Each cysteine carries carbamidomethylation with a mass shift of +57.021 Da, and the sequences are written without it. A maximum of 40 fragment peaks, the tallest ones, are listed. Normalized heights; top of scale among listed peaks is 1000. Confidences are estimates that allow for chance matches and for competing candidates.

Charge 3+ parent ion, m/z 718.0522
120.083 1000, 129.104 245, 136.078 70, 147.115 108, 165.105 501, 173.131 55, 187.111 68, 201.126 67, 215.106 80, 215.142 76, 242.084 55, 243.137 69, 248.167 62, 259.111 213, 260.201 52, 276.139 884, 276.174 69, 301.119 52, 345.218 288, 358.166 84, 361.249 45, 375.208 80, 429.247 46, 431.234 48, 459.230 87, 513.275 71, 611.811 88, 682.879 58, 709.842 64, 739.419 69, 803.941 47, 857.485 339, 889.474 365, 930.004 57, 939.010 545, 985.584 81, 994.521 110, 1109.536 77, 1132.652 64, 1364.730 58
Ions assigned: y1 +K (147.12), y2 +T (248.17), y3 +P (345.22), y8 (857.49), y8++ (429.25), y9 +K (985.58), y10 +F (1132.65), y12++ +TM (682.88), y13++ +L (739.42), y14++ +E (803.94), y16++ +GN (889.47), y17++ +V (939.01), b2 +FQ (276.14), b3 +V (375.21), y1-H2O (129.10), y17-H2O++ (930.00), b2-NH3 (259.11), b18-H2O++ (994.52), int LT (215.14), int EL (243.14), int FK (276.17), int GNE (301.12), int PGETK (513.28), imm(F) (120.08)
Rank 1: FQVGNELTMFKPGETKPTK
Est. probability: 0.99
Modifications: none
Calculated mass: 2151.1034 Da
Precursor mass error: +14.6 ppm
Bond coverage: 11 of 18
Neutral mass: 2151.135 Da

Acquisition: Sample details: material: bacterial cells; medium: meat simulation medium; time: exponential growth phase. Digestion: trypsin. Data were collected with HCD fragmentation on Q Exactive HF-X.